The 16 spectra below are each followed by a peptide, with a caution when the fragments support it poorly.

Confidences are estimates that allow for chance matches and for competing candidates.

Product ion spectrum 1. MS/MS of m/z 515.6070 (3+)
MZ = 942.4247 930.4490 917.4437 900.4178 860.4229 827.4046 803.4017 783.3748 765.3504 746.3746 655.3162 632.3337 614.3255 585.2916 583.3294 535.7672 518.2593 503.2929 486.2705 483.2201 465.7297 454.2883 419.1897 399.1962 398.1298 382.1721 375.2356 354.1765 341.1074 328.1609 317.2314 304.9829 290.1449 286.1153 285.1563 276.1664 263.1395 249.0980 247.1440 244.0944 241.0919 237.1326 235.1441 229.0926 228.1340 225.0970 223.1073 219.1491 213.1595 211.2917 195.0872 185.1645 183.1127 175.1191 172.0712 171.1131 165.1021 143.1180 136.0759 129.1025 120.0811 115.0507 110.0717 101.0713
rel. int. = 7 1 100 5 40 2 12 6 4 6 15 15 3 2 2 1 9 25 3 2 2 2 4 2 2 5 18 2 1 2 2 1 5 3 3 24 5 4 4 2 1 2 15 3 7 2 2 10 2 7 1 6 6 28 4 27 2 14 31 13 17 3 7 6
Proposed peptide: YVIVKDDEEHR(me)K - 40%; something else - 60%
Measured neutral mass: 1543.799 Da
Peak annotations:
110.0717: immonium H
129.1025: y1-H2O
136.0759: immonium Y
235.1441: a2
263.1395: b2
317.2314: y2
454.2883: y3
535.7672: y8^2+
583.3294: y4
585.2916: y9^2+
827.4046: y6
942.4247: y7

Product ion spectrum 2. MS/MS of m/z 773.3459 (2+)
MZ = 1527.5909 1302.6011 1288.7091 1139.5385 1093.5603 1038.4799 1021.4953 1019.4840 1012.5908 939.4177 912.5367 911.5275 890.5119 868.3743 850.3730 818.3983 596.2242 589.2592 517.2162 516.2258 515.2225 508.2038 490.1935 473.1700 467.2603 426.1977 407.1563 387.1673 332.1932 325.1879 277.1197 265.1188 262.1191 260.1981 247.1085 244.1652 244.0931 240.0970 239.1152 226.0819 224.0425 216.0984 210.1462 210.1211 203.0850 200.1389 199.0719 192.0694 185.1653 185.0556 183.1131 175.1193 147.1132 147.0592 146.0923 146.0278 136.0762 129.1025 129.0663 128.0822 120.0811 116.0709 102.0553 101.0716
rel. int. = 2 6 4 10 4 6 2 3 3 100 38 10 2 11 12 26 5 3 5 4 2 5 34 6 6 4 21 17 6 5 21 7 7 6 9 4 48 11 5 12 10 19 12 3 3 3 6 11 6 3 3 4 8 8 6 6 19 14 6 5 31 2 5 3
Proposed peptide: NEYTVP[+15.9949]FVC[+71.0371]GC[+71.0371]R - 25%; something else - 75%
Measured neutral mass: 1544.677 Da
Peak annotations:
102.0553: immonium E
120.0811: immonium F
136.0762: immonium Y
175.1193: y1
216.0984: a2
226.0819: b2-H2O
244.0931: b2
247.1085: internal YT-H2O
265.1188: internal YT
407.1563: b3
490.1935: b4-H2O
508.2038: b4
589.2592: b5-H2O
939.4177: y7
1038.4799: y8
1139.5385: y9
1302.6011: y10

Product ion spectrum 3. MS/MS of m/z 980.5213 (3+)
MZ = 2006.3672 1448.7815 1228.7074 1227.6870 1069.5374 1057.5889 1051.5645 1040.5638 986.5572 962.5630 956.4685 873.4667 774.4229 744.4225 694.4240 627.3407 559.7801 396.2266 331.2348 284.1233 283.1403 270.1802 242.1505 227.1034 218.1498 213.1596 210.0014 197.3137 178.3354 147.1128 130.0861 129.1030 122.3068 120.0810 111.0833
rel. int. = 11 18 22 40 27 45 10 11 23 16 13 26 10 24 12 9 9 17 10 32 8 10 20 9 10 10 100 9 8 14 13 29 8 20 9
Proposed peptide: SKNETPDALLIASGSEVGLAIEAQAE(me)LAK - 35%; something else - 65%
Measured neutral mass: 2938.542 Da
Peak annotations:
129.1030: y1-H2O
130.0861: y1-NH3
147.1128: y1
218.1498: y2
242.1505: internal GLA
270.1802: internal VGL
284.1233: internal PDA
331.2348: y3
627.3407: b12^2+
744.4225: y7
873.4667: y8
956.4685: b9
986.5572: y9
1040.5638: y10-NH3
1057.5889: y10
1227.6870: y12

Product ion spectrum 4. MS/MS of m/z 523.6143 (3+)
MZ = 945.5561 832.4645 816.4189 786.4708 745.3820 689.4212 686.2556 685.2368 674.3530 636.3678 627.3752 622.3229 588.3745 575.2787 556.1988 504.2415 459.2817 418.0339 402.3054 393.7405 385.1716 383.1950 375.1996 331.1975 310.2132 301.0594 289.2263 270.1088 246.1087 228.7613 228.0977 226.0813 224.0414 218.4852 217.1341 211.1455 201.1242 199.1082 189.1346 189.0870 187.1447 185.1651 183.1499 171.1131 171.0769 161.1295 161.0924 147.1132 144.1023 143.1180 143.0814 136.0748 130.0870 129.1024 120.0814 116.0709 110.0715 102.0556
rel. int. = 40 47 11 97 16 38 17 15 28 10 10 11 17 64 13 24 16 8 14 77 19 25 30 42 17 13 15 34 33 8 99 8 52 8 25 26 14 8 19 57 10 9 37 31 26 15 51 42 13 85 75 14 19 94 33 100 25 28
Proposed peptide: LSVPGDIAAAVAEADR(me) - 30%; LSVPGDIAAAVAEAD(me)R - 10%; something else - 60%
Positional isomers that this scan does not fully resolve.
Measured neutral mass: 1567.821 Da
Peak annotations for the first candidate:
102.0556: immonium E
189.1346: y1
201.1242: b2
375.1996: y3
504.2415: y4
575.2787: y5
674.3530: y6
745.3820: y7
816.4189: y8

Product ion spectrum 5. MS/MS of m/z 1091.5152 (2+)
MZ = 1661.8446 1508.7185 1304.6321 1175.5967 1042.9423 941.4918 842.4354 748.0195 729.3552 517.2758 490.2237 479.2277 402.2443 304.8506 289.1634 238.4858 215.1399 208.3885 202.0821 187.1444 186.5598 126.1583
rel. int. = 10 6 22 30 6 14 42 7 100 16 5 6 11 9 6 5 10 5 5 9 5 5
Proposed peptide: TLSNEEGFESFVIPDD(me)VGGR - 25%; TLSNEEGFESFVIPDDVGGR(me) - 10%; something else - 65%
Positional isomers that this scan does not fully resolve.
Measured neutral mass: 2181.016 Da
Peak annotations for the first candidate:
187.1444: a2
202.0821: internal SN
215.1399: b2
289.1634: y3
517.2758: y5
729.3552: y7
842.4354: y8
941.4918: y9
1175.5967: y11
1304.6321: y12
1508.7185: y14

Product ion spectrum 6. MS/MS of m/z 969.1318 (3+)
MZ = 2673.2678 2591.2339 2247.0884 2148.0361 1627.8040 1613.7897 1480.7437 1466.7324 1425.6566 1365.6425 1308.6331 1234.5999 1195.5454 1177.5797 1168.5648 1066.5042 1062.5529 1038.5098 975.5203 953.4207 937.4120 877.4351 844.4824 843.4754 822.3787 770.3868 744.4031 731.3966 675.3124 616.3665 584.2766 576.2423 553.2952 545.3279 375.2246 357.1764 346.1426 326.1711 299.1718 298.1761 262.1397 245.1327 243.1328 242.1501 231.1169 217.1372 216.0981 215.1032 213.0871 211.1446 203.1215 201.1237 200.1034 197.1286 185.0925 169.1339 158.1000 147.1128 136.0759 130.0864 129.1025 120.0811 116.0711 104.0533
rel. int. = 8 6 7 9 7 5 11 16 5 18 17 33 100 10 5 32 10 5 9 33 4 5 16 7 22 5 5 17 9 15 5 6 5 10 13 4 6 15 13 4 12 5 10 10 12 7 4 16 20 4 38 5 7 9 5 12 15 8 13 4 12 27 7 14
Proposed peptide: MVPPDEHVFMLEIMGDSMIDAGILDK isolated at M+2 - 98%
Mods: none
Molecular formula: C127H203N29O40S4
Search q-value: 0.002
Source protein: LexA repressor (lexA, P31080)
Residues: 111-136
Measured neutral mass: 2904.374 Da (M+2 peak)
Peak annotations:
104.0533: immonium M
120.0811: immonium F
129.1025: y1-H2O
130.0864: y1-NH3
147.1128: y1
203.1215: a2
231.1169: b2
242.1501: internal AGI
262.1397: y2
357.1764: internal IDAG
375.2246: y3
545.3279: y5
576.2423: internal PPDEH
616.3665: y6
675.3124: internal PPDEHV
731.3966: y7
844.4824: y8
975.5203: y9
1062.5529: y10
1177.5797: y11
1234.5999: y12
1365.6425: y13
1425.6566: b12
2673.2678: y24

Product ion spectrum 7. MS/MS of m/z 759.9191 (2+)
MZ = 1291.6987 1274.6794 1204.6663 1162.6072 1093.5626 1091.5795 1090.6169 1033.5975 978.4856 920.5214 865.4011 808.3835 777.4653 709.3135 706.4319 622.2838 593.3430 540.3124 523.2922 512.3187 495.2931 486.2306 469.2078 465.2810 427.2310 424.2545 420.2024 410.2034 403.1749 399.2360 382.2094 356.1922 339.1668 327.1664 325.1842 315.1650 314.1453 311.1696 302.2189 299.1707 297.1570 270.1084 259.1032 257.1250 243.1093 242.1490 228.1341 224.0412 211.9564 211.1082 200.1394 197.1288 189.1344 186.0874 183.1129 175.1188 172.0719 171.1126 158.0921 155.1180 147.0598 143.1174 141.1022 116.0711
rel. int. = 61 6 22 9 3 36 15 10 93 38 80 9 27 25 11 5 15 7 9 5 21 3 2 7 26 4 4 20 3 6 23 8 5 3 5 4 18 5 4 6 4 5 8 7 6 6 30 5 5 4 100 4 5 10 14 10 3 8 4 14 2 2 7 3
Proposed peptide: NISNGLE(me)AIQYLR(me) - 90%
Mods: methylation on E7 and methylation on R13
Molecular formula: C67H111N19O21
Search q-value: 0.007
Source protein: 2-oxoglutarate dehydrogenase E1 component (odhA, P23129)
Residues: 135-147
Measured neutral mass: 1517.824 Da
Peak annotations:
189.1344: y1
200.1394: a2
211.1082: b2-NH3
228.1341: b2
259.1032: internal SNG
297.1570: b3-H2O
302.2189: y2
315.1650: b3
465.2810: y3
469.2078: b5-NH3
486.2306: b5
593.3430: y4
706.4319: y5
777.4653: y6
920.5214: y7
1033.5975: y8
1090.6169: y9
1204.6663: y10
1274.6794: y11-NH3
1291.6987: y11

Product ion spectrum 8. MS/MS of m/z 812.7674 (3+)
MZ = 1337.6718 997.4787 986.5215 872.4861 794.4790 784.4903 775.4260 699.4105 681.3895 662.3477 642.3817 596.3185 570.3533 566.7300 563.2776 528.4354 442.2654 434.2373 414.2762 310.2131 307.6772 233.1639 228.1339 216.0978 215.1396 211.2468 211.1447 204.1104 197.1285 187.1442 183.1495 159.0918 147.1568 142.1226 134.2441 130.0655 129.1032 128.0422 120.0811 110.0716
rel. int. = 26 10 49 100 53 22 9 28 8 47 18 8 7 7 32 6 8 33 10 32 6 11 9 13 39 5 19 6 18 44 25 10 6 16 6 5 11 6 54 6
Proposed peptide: ITLANNPSHLEFINPIVEGSTR(me) - 30%; ITLANNPSHLEFINPIVE(me)GSTR - 5%; something else - 65%
Positional isomers that this scan does not fully resolve.
Measured neutral mass: 2435.280 Da
Peak annotations for the first candidate:
110.0716: immonium H
120.0811: immonium F
183.1495: internal PI-CO
187.1442: a2
197.1285: b2-H2O
211.1447: internal PI
215.1396: b2
228.1339: internal IN
310.2131: b3-H2O
434.2373: y4
563.2776: y5
662.3477: y6
775.4260: y7
872.4861: y8
986.5215: y9
1337.6718: b12

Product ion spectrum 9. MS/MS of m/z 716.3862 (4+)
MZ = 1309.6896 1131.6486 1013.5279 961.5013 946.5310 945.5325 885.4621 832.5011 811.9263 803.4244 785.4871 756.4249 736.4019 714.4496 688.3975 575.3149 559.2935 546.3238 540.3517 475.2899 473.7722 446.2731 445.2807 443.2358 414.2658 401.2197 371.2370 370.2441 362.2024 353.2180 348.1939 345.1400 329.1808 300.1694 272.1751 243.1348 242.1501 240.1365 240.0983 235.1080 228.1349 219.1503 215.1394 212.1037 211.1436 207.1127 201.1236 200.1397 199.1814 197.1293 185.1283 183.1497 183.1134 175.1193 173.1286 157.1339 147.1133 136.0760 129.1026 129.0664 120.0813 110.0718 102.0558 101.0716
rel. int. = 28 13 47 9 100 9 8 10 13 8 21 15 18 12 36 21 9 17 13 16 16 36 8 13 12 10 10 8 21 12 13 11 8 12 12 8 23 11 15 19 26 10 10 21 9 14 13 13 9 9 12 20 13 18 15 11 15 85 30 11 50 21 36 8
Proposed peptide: KGLAGLSEEQVAASVIAYEPIW(kyn)AIGTGK - 40%; something else - 60%
Measured neutral mass: 2861.516 Da
Peak annotations:
101.0716: immonium Q
102.0558: immonium E
129.1026: y1-H2O
136.0760: immonium Y
147.1133: y1
242.1501: internal GLA
329.1808: internal AGLS
348.1939: internal IAY
353.2180: b4-NH3
362.2024: y4
370.2441: b4
401.2197: internal PIW(kyn)
443.2358: b9^2+
473.7722: y9^2+
475.2899: y5
540.3517: b6
546.3238: y6
736.4019: y7
756.4249: b8
885.4621: b9
946.5310: y9
1013.5279: b10
1309.6896: y12

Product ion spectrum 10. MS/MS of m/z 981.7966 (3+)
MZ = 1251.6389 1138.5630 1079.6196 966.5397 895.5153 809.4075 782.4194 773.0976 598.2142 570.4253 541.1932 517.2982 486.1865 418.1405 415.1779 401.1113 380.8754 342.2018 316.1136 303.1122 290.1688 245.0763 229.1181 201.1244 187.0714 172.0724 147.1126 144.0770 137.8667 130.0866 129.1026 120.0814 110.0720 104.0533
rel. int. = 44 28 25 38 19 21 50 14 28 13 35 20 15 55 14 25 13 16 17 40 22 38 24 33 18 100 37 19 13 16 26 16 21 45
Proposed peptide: NGMDLADEVGDETTGDMLLAIHQNIE(me)K - 40%; something else - 60%
Measured neutral mass: 2942.368 Da
Peak annotations:
104.0533: immonium M
110.0720: immonium H
129.1026: y1-H2O
130.0866: y1-NH3
144.0770: a2
147.1126: y1
172.0724: b2
187.0714: internal AD
201.1244: internal DL-CO
229.1181: internal DL
245.0763: internal DE
290.1688: y2
303.1122: b3
316.1136: internal ADE
401.1113: b4-NH3
418.1405: b4
517.2982: y4
782.4194: y6
895.5153: y7
966.5397: y8
1079.6196: y9

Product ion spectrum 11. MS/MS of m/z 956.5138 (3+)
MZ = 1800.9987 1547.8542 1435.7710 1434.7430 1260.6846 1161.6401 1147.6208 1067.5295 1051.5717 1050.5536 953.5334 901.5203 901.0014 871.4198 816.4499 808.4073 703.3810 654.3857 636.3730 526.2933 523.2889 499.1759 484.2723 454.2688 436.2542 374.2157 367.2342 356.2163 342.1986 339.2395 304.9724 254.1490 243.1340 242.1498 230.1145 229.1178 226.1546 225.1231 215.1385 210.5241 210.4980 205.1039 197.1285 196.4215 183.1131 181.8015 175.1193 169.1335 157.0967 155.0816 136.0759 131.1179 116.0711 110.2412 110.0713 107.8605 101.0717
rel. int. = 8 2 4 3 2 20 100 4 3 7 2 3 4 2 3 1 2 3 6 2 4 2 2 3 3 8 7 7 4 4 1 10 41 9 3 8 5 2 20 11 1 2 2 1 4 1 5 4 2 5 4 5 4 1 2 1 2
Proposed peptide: VE(me)IQTDNGPVPGVISSIPPHLLTDAQR - 85%; something else - 15%
Mods: methylation on E2
Molecular formula: C126H207N35O41
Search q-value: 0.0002
Source protein: Putative aminopeptidase YtoP (ytoP, O34924)
Residues: 101-127
Measured neutral mass: 2866.520 Da
Peak annotations:
101.0717: immonium Q
110.0713: immonium H
155.0816: internal GP
157.0967: internal GV
169.1335: internal PV-CO
175.1193: y1
197.1285: internal PV
215.1385: a2
225.1231: b2-H2O
230.1145: internal QT
242.1498: internal IQ
243.1340: b2
254.1490: internal GPV
356.2163: b3
367.2342: internal PGVI
374.2157: y3
454.2688: internal PGVIS
484.2723: b4
703.3810: y6
816.4499: y7
871.4198: b8
901.0014: y17^2+
953.5334: y8
1050.5536: y9
1067.5295: b10
1147.6208: y10
1260.6846: y11
1434.7430: y13
1547.8542: y14
1800.9987: y17

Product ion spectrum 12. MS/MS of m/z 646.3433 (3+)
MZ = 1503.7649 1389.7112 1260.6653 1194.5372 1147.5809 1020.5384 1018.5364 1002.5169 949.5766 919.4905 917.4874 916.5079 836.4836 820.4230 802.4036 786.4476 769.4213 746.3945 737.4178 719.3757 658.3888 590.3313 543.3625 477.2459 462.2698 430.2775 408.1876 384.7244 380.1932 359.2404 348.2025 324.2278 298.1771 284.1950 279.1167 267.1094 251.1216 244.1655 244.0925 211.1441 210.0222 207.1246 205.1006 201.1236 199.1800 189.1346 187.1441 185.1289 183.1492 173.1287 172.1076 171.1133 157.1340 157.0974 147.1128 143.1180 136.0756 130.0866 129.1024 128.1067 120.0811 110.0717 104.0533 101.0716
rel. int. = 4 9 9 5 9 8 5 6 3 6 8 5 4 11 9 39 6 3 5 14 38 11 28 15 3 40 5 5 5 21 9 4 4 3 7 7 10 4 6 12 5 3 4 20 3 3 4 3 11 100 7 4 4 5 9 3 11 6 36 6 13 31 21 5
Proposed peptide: SIPLHEIETMQDIAGLR(me) - 90%
Mods: methylation on R17
Molecular formula: C84H141N23O27S
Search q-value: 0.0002
Source protein: GTP pyrophosphokinase YjbM (yjbM, O31611)
Residues: 61-77
Measured neutral mass: 1936.008 Da
Peak annotations:
101.0716: immonium Q
104.0533: immonium M
110.0717: immonium H
143.1180: internal GL-CO
157.1340: internal IA-CO
171.1133: internal GL
172.1076: y1-NH3
173.1287: a2
183.1492: internal IP-CO
185.1289: internal IA
189.1346: y1
201.1236: b2
211.1441: internal IP
244.0925: internal QD
267.1094: internal HE
298.1771: b3
324.2278: internal IPL
348.2025: internal PLH
359.2404: y3
380.1932: internal LHE
384.7244: y7-H2O^2+
430.2775: y4
477.2459: internal PLHE
543.3625: y5
590.3313: internal PLHEI
658.3888: y6
719.3757: internal PLHEIE
769.4213: y7-NH3
786.4476: y7
820.4230: y14^2+
917.4874: y8
919.4905: b8
1018.5364: y9
1020.5384: b9
1147.5809: y10
1260.6653: y11
1389.7112: y12

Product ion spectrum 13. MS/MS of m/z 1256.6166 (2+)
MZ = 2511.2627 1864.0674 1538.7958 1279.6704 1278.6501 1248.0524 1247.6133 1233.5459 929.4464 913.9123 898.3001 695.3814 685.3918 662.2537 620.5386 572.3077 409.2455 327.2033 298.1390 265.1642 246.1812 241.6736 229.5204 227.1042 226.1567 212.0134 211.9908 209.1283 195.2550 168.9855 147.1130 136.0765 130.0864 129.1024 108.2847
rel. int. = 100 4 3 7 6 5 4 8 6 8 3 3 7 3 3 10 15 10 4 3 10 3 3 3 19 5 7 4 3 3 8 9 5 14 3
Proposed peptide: KPTPEAAENLNIGMDEDIYYVK isolated at M+2 - 85%; something else - 15%
Mods: none
Molecular formula: C111H172N26O38S
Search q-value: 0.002
Source protein: Uncharacterized HTH-type transcriptional regulator YydK (yydK, Q45591)
Residues: 103-124
Measured neutral mass: 2511.219 Da (M+2 peak)
Peak annotations:
129.1024: y1-H2O
130.0864: y1-NH3
136.0765: immonium Y
147.1130: y1
209.1283: b2-NH3
226.1567: b2
246.1812: y2
298.1390: internal PEA
327.2033: b3
409.2455: y3
572.3077: y4
685.3918: y5

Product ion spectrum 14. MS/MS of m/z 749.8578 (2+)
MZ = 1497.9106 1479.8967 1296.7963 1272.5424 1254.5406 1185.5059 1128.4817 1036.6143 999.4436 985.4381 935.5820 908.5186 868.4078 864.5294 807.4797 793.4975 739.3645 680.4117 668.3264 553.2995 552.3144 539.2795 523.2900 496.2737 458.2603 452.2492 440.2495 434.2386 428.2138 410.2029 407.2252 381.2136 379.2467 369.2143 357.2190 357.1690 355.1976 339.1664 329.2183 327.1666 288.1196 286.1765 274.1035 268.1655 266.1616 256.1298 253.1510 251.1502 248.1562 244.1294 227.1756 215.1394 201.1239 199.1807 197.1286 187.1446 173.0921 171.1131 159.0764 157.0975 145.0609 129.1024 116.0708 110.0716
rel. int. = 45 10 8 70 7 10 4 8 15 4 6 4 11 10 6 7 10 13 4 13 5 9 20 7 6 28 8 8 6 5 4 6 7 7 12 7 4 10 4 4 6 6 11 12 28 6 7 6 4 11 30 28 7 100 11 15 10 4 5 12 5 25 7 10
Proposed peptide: none found
Measured neutral mass: 1497.701 Da

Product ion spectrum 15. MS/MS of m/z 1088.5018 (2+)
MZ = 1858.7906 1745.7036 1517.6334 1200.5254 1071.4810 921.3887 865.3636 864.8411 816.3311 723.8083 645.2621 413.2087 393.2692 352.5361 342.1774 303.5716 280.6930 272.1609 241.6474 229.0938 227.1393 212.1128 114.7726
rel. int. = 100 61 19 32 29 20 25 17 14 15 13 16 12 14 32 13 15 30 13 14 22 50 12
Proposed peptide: SAIANAEHNYEMDANNLVIS - 90%
Mods: none
Molecular formula: C91H142N26O34S
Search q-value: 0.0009
Source protein: Large ribosomal subunit protein uL22 (rplV, P42060)
Residues: 53-72
Measured neutral mass: 2174.989 Da
Peak annotations:
229.0938: internal NN
272.1609: b3
342.1774: internal NNL
723.8083: b13^2+
816.3311: b15^2+
864.8411: b16-NH3^2+
921.3887: b17-NH3^2+
1071.4810: b10
1200.5254: b11
1517.6334: b14
1745.7036: b16
1858.7906: b17

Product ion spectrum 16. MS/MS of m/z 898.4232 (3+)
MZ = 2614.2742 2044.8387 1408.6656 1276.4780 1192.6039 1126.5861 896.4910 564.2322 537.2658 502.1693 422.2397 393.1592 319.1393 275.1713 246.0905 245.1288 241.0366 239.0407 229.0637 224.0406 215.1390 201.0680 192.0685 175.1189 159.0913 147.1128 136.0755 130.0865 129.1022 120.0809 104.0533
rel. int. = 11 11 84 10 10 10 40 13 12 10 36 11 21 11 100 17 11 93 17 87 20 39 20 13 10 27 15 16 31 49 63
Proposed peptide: MNFGNVSTAM(ox)ITPFDNKGNVDFQK isolated at M+2 - 90%
Mods: oxidation on M10
Molecular formula: C117H179N31O38S2
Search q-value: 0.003
Source protein: 4-hydroxy-tetrahydrodipicolinate synthase (dapA, Q04796)
Residues: 1-24
Measured neutral mass: 2692.248 Da (M+2 peak)
Peak annotations:
104.0533: immonium M
120.0809: immonium F
129.1022: y1-H2O
130.0865: y1-NH3
147.1128: y1
215.1390: internal IT
229.0637: b2-NH3
245.1288: internal PF
246.0905: b2
275.1713: y2
319.1393: internal NFG
393.1592: b3
422.2397: y3
537.2658: y4

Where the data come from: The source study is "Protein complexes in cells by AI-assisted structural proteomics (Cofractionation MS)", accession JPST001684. Taxon: Bacillus subtilis subsp. subtilis str. 168. Protein cleavage by trypsin. Tandem mass spectra were obtained on Q Exactive.